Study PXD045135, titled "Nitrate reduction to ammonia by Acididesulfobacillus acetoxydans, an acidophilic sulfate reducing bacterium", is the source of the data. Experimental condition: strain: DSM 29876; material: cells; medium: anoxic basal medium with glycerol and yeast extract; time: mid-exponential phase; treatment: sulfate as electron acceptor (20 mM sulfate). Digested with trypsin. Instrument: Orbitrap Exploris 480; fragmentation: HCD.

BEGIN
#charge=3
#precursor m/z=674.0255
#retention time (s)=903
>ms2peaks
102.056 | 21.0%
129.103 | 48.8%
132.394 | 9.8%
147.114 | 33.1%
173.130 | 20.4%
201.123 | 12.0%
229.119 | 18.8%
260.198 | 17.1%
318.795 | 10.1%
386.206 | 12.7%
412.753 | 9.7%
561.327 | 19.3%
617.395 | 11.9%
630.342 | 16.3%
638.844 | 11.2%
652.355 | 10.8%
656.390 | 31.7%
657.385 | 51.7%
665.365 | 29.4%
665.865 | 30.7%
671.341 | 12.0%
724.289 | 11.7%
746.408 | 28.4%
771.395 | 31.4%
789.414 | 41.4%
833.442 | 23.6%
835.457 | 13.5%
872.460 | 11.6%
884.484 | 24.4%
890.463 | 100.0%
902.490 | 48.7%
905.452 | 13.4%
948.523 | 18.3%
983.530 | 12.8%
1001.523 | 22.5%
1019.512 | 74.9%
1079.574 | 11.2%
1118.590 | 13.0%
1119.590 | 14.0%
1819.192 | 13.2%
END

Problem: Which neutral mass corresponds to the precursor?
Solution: Take the m/z, subtract 1.00728, multiply what remains by 3, and you get 2019.055 Da.

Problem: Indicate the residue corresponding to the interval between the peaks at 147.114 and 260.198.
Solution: The gap amounts to 113.084; the matching residue is leucine or isoleucine (L/I) at residue mass 113.084.

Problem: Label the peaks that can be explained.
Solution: y(1) = 147.114 | y(2) = 260.198 | y(5) = 561.327 | y(7) = 746.408 | y(8) = 833.442 | y(9) = 890.463 | y(10) = 1019.512 | b(2) = 201.123 | b(8) = 902.490 | y(1)-H2O = 129.103 | y(9)-H2O = 872.460 | b(7)-H2O = 771.395 | b(8)-H2O = 884.484 | a(2) = 173.130 | VE internal = 229.119 | Imm-E = 102.056

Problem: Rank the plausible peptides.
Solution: VTKEETTIVEGSGQTAEIK
ID confidence: confident, 99%

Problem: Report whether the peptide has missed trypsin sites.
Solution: Yes: after K3 (1 in all).

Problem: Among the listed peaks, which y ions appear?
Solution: y1, y2, y5, y7, y8, y9 and y10.

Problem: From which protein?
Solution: Chaperonin GroEL (groEL, A0A8S0XW11), residues 323 to 341.